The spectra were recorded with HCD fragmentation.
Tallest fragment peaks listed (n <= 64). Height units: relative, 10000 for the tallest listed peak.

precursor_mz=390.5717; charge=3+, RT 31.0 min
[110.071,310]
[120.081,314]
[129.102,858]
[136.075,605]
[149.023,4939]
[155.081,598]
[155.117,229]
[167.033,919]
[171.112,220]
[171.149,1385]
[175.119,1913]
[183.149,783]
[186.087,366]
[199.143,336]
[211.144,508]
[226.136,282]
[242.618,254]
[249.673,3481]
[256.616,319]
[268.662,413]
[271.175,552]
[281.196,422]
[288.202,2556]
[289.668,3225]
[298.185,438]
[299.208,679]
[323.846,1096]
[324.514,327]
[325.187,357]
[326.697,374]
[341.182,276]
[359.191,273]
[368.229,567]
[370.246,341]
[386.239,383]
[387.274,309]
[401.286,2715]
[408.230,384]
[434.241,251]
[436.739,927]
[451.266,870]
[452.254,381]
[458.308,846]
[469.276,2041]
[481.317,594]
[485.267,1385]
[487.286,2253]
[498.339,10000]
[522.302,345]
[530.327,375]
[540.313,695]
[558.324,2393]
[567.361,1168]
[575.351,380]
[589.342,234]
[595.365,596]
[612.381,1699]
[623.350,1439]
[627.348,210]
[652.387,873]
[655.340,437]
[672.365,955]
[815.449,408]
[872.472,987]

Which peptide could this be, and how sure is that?
1. KAVSTANPLLR: 99%

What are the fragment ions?
175.12 (y1); 288.20 (y2); 401.29 (y3); 498.34 (y4); 249.67 (y4^2); 612.38 (y5); 299.21 (b3); 386.24 (b4); 487.29 (b5); 558.32 (b6); 672.37 (b7); 271.18 (y2-NH3); 481.32 (y4-NH3); 281.20 (b3-H2O); 368.23 (b4-H2O); 469.28 (b5-H2O); 540.31 (b6-H2O); 655.34 (b7-NH3); 530.33 (a6); 171.11 (internal-AV); 183.15 (internal-PL-CO); 186.09 (internal-AN); 211.14 (internal-PL); 325.19 (internal-NPL); 359.19 (internal-AVST)

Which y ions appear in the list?
y1, y2, y3, y4 and y5.

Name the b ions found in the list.
b3, b4, b5, b6 and b7.

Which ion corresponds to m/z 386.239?
m/z 386.239 is due to b4, that is, the first 4 residues (KAVS), charge 1+.

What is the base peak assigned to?
m/z: 498.339 | Ion: y4 | Description: the last 4 residues (PLLR), charge 1+